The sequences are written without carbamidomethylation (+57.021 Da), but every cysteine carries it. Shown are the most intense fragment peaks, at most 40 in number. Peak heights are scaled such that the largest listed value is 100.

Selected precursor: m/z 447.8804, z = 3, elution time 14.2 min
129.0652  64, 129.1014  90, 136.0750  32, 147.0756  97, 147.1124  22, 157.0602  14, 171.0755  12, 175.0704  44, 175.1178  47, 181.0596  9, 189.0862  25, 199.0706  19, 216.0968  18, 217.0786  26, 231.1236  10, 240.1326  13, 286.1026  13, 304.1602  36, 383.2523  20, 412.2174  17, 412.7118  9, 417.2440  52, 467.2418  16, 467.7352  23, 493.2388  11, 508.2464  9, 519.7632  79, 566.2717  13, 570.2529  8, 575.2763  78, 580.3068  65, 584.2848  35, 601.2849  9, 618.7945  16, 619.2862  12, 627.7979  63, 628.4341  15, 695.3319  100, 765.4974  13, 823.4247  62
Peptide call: SSESQKDYLER (confidence 99%)
PTMs: none | Molecular formula: C55H88N16O23 | Precursor mass error: -1.1 ppm | Explained intensity: 70% | Backbone bonds with an ion: 9 of 10 | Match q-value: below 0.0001 | Source protein: Protein PAT1 homolog 1 (patr-1, Q20374) | Protein positions: 502-512 | Precursor neutral mass: 1340.619 Da | Order not shown by the fragments: S4-Q5
Peak assignments:
129.0652  64 (none), 129.1014  90 (none), 136.0750  32 (immonium Y), 147.0756  97 (a2), 147.1124  22 (none), 157.0602  14 (b2-H2O), 171.0755  12 (none), 175.0704  44 (b2), 175.1178  47 (y1), 181.0596  9 (none), 189.0862  25 (none), 199.0706  19 (none), 216.0968  18 (internal SQ), 217.0786  26 (none), 231.1236  10 (none), 240.1326  13 (none), 286.1026  13 (b3-H2O), 304.1602  36 (y2), 383.2523  20 (none), 412.2174  17 (y6++), 412.7118  9 (none), 417.2440  52 (y3), 467.2418  16 (y7-H2O++), 467.7352  23 (y7-NH3++), 493.2388  11 (none), 508.2464  9 (none), 519.7632  79 (y8++), 566.2717  13 (none), 570.2529  8 (none), 575.2763  78 (y9-H2O++), 580.3068  65 (y4), 584.2848  35 (y9++), 601.2849  9 (none), 618.7945  16 (y10-H2O++), 619.2862  12 (y10-NH3++), 627.7979  63 (y10++), 628.4341  15 (none), 695.3319  100 (y5), 765.4974  13 (none), 823.4247  62 (y6)

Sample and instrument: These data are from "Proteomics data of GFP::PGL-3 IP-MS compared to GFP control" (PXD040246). The sample comes from Caenorhabditis elegans. Sample conditions: material: embryos; treatment: heat stress (26 °C); extract: GFP-Trap immunoprecipitation. The digestion used trypsin. Instrument: Orbitrap Exploris 480; fragmentation: HCD.